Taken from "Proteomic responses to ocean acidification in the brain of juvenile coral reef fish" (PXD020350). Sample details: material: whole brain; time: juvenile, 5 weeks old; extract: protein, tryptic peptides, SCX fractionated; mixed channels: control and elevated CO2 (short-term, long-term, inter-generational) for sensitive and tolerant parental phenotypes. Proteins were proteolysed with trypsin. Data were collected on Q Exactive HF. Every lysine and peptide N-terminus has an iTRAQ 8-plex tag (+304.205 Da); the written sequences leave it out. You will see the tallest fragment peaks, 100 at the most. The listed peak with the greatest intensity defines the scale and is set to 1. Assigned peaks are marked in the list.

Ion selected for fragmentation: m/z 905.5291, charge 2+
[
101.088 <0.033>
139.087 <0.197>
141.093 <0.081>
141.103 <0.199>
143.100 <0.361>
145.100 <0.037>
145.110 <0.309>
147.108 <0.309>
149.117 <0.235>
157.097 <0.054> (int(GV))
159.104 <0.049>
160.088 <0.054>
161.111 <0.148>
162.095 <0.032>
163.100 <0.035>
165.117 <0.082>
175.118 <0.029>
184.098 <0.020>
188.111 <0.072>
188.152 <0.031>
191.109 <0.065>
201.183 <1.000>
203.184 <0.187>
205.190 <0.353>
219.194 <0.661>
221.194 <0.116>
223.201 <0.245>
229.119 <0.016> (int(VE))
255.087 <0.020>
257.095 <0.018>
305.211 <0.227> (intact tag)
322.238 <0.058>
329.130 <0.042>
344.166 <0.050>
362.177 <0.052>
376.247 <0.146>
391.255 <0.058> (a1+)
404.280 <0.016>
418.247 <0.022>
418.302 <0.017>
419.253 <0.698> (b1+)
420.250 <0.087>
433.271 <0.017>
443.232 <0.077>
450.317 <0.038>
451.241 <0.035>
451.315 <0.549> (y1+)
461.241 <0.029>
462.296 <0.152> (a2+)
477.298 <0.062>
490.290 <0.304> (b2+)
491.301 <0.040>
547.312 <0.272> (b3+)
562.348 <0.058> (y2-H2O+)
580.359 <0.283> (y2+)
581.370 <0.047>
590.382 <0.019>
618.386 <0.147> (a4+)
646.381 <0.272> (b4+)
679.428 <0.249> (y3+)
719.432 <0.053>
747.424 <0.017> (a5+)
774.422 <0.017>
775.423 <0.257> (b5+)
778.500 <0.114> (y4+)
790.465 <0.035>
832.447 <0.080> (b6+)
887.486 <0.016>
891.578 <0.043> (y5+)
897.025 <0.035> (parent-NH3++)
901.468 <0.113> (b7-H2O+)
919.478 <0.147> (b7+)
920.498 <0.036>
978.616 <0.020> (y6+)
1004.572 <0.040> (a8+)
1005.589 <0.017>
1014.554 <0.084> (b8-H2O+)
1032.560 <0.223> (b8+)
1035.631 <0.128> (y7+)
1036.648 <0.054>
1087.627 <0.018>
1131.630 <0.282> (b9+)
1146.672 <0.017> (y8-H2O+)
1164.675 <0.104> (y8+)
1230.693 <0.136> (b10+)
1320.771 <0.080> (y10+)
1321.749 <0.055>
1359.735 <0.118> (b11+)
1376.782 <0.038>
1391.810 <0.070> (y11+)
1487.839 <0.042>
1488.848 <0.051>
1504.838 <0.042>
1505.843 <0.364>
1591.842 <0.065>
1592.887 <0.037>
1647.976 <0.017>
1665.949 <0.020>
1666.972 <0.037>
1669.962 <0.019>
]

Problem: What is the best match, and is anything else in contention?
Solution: NAGVEGSLVVEK (prob. 99%)